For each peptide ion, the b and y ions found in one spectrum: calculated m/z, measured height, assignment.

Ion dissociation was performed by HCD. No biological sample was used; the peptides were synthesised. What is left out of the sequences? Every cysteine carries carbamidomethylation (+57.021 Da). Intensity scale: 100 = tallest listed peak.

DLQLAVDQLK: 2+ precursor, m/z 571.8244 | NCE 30
147.113	31	y1
229.118	40	b2
260.197	26	y2
357.177	54	b3
388.255	14	y3
457.769	3	y8++
470.261	16	b4
503.282	35	y4
541.298	7	b5
602.351	45	y5
640.366	4	b6
673.388	100	y6
786.472	86	y7
914.531	21	y8

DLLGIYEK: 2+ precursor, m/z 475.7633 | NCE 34
147.113	25	y1
229.118	76	b2
276.155	35	y2
342.202	4	b3
361.708	3	y6++
399.224	4	b4
439.219	65	y3
552.303	14	y4
609.324	100	y5
722.408	84	y6

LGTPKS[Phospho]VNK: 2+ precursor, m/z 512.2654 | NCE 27
147.113	39	y1
171.113	31	b2
261.156	18	y2
272.160	63	b3
360.224	8	y3
369.213	23	b4
376.689	56	y6++
427.213	59	y7++
455.723	29	y8++
527.223	12	y4
752.370	100	y6
877.418	13	b8
910.439	11	y8

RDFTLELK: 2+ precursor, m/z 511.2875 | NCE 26
147.113	28	y1
260.197	50	y2
272.135	2	b2
381.693	4	b6++
389.239	2	y3
520.251	4	b4
633.336	15	b5
750.440	2	y6
762.378	100	b6
865.467	1	y7
875.462	36	b7

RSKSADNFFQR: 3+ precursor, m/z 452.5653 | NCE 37
175.119	40	y1
230.137	8	b4++
244.140	10	b2
265.656	6	b5++
299.161	1	y4++
303.178	38	y2
323.169	16	b6++
372.235	13	b3
380.191	3	b7++
450.246	100	y3
453.725	2	b8++
459.267	8	b4
530.305	28	b5
597.314	58	y4
645.331	42	b6
711.357	32	y5
759.374	15	b7
826.384	14	y6
897.421	3	y7
906.443	2	b8
984.453	2	y8

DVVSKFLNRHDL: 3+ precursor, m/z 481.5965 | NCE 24
132.102	1	y1
215.103	18	b2
247.129	1	y2
314.171	2	b3
521.793	4	y8++
565.309	26	y9++
598.830	2	b10++
614.844	100	y10++
656.344	2	b11++

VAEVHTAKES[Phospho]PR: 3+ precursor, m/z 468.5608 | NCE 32
171.113	23	b2
175.119	10	y1
272.172	100	y2
300.155	6	b3
434.700	5	y7++
439.170	5	y3
503.229	28	y8++
552.763	16	y9++
617.285	16	y10++
652.803	47	y11++
696.308	5	y5
767.345	11	y6
868.392	22	y7
1005.451	6	y8